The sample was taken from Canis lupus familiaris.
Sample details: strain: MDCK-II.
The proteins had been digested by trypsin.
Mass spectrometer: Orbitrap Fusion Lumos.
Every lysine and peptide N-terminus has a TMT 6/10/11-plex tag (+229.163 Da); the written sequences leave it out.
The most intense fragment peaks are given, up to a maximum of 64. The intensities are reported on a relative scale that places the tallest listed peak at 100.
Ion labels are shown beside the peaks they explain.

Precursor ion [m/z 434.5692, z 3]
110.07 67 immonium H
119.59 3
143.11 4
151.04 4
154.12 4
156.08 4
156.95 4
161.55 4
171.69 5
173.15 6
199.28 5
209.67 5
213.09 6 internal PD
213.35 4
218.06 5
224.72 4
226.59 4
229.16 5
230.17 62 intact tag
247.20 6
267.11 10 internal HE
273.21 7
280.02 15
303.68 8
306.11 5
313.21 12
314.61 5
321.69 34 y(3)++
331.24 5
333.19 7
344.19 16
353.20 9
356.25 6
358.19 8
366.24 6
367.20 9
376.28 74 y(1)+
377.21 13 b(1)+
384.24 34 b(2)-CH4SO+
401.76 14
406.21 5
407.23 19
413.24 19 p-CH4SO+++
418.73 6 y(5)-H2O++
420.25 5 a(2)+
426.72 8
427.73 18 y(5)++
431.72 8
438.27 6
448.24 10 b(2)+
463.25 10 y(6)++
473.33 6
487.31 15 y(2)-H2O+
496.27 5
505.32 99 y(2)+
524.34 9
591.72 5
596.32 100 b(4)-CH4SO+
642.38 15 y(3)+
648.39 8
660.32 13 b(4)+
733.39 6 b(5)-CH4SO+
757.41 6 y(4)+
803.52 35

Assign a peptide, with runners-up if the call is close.
M(+15.99)APDHEK
Match probability: 0.99